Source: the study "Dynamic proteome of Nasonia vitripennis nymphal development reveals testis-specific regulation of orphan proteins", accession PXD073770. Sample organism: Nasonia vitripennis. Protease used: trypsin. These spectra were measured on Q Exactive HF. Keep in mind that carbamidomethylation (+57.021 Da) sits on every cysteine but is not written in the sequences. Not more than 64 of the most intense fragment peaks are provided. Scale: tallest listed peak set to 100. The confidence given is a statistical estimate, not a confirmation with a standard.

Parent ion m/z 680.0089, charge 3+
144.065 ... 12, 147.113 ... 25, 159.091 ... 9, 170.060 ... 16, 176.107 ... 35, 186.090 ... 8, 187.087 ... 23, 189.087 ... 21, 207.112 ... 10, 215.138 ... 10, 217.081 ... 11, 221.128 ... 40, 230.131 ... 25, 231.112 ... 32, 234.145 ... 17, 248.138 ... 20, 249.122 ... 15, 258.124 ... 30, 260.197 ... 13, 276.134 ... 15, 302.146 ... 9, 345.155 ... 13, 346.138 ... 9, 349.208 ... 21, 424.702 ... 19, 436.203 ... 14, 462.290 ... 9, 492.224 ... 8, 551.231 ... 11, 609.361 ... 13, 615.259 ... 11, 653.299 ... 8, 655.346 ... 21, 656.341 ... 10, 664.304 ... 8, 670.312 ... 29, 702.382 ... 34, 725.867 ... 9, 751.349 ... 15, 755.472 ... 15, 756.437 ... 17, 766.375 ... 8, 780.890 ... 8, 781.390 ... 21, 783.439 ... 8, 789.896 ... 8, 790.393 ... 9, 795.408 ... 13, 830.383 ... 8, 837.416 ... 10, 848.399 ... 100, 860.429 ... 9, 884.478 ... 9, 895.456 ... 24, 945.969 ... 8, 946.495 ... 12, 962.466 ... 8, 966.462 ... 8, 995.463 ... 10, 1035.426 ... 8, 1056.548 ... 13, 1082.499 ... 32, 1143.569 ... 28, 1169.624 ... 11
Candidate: FTAEGEPHLDGEPGDLIIK (confident)
Modified residues: none
Calculated mass: 2037.0055 Da
Share of listed intensity explained: 25%
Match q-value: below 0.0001
Protein match: J domain-containing protein (A0A7M7IMV5)
Position in protein: 224-242
Taxon: Nasonia vitripennis
Observed mass: 2037.005 Da
Order taken from the database: A3-E4, G5-E6, P7-H8, D10-E12, P13-I17
Peak labels: 147.11 is y1, 221.13 is a2, 231.11 is b2-H2O, 249.12 is b2, 260.20 is y2, 302.15 is b3-H2O, 609.36 is int(PGDLII), 702.38 is y13^2, 755.47 is y7, 795.41 is y15^2, 895.46 is y17^2, 945.97 is y18^2, 1056.55 is y10, 1169.62 is y11
Looks chimeric with: QFSFPSIDSDSK, 2+, precursor 679.32. Ions: 234.15 is y2, 276.13 is b2, 436.20 is y4, 551.23 is y5, 751.35 is y7, 848.40 is y8, 995.46 is y9, 1082.50 is y10